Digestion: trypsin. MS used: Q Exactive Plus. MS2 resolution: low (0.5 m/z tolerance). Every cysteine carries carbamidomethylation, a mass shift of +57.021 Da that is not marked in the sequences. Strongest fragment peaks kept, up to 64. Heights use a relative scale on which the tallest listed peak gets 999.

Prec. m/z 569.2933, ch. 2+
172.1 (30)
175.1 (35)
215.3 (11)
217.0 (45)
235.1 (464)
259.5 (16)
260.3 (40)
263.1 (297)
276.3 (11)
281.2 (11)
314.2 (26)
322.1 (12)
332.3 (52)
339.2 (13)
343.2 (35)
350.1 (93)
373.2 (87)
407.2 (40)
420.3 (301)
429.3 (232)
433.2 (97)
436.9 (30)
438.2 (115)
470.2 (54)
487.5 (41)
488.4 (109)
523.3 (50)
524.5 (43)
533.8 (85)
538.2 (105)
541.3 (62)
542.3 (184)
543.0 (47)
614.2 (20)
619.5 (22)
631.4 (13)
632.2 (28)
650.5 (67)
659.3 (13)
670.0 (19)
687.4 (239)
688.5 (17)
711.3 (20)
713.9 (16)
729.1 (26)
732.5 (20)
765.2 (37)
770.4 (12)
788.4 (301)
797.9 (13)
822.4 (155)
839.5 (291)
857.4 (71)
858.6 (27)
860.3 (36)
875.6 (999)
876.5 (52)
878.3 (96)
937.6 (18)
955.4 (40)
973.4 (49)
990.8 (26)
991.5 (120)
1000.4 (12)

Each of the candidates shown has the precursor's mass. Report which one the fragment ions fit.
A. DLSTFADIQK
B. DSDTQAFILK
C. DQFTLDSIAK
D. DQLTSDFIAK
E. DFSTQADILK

E, which is DFSTQADILK.

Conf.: 0.99
What each peak is: 235.1 a2 | 260.3 y2 | 263.1 b2 | 332.3 b3-18 | 350.1 b3 | 373.2 y3 | 429.3 y8-18(2+) | 433.2 b4-18 | 438.2 y8(2+) | 488.4 y4 | 541.3 y5-18 | 542.3 y5-17 | 632.2 b6-18 | 687.4 y6 | 688.5 y6+i | 765.2 b7 | 788.4 y7 | 857.4 y8-18 | 860.3 b8-18 | 875.6 y8 | 876.5 y8+i | 878.3 b8 | 973.4 b9-18 | 991.5 b9